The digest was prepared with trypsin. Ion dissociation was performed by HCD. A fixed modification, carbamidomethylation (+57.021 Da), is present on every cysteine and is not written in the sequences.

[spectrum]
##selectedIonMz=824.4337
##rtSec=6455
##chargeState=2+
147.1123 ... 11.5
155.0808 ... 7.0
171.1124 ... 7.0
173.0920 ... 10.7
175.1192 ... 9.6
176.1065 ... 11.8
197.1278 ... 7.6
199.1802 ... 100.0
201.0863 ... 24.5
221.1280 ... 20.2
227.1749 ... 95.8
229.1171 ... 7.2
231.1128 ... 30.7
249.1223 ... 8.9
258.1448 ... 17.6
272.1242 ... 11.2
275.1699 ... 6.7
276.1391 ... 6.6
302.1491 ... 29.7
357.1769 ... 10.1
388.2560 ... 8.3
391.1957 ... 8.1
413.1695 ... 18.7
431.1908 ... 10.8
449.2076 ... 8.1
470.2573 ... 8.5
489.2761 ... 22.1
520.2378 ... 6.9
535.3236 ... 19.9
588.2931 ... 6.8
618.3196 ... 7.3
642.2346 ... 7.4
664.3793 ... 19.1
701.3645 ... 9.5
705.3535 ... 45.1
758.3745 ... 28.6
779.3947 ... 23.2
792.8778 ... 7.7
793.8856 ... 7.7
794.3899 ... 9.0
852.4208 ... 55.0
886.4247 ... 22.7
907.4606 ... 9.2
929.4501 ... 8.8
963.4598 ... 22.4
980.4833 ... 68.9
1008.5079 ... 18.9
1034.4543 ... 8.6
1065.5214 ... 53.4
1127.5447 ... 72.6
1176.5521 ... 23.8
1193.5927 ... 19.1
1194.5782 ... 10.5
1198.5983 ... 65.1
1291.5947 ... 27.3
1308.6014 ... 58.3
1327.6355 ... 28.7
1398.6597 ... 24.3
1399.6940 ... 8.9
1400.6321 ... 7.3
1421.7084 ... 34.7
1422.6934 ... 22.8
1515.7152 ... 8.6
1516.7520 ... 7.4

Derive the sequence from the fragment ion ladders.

Precursor m/z = 824.4337, charge = 2+, neutral mass = 1646.853 Da.

y ladder, read from the C-terminal end, beginning with water plus a proton (19.018):
y1 147.1123: +128.0945 = K
y2 275.1699: +128.0576 = Q
y3 388.2560: +113.0861 = L/I
y4 535.3236: +147.0676 = F
y5 664.3793: +129.0557 = E
y6 779.3947: +115.0154 = D
y7 907.4606: +128.0659 = Q
y8 1008.5079: +101.0473 = T
y9 1065.5214: +57.0135 = G
y10 1193.5927: +128.0713 = Q
y11 1308.6014: +115.0087 = D
From the final y ion to the whole peptide (MH+): 339.26 = a gap that this step does not resolve

Together the steps give (339.26 Da)DQGTQDEFLQK, with each open stretch written as its mass. Leu and Ile weigh the same, so both are written L.

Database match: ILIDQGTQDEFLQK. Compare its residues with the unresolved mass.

339.26: ILI, 339.252 by calculation
Total: 1646.852 Da calculated, 1646.853 Da from the precursor.

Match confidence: 0.99
Assignments:
ion	m/z
y1	147.1123
a2	199.1802
b2	227.1749
y2-NH3	258.1448
y2	275.1699
internal IDQ	357.1769
y3	388.2560
y4	535.3236
y10-H2O++	588.2931
y5	664.3793
y6	779.3947
y7	907.4606
y8	1008.5079
y9	1065.5214
y10-NH3	1176.5521
y10	1193.5927
y11-NH3	1291.5947
y11	1308.6014
y12	1421.7084
y13-H2O	1516.7520
Likely also present: FTAEAFQFSETNVR, charge 2, m/z 823.90; its peaks: y1 175.1192, b2 249.1223, y4 489.2761, b5 520.2378, y5 618.3196, y6 705.3535, y7 852.4208, y8 980.4833, y9 1127.5447, y11 1327.6355, y12 1398.6597